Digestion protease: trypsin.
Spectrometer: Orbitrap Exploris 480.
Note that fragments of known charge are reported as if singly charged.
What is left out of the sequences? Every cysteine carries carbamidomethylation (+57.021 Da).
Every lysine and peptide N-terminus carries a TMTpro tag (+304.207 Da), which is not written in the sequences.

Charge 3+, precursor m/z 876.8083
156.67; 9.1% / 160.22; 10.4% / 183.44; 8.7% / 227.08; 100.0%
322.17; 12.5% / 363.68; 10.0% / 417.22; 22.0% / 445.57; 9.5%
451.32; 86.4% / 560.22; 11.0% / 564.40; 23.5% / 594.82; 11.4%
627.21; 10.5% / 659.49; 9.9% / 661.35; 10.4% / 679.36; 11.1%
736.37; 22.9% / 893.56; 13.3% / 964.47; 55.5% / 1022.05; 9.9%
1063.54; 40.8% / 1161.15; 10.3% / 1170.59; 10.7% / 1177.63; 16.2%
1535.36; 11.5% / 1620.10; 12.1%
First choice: SEGTGPMVLTDDDILDTIK, fairly confident
Modifications: only the fixed ones | Monoisotopic mass: 2627.3861 Da | Precursor mass error: +6.5 ppm | Explained intensity: 47% | Backbone bonds with an ion: 7 of 18 | Observed mass: 2627.403 Da | Order not shown by the fragments: S1-T4, P6-M7, L9-I14, L15-T17
Labelled peaks:
451.32,y1
564.40,y2
661.35,b4-H2O
679.36,b4
736.37,b5
893.56,y5
964.47,b7
1063.54,b8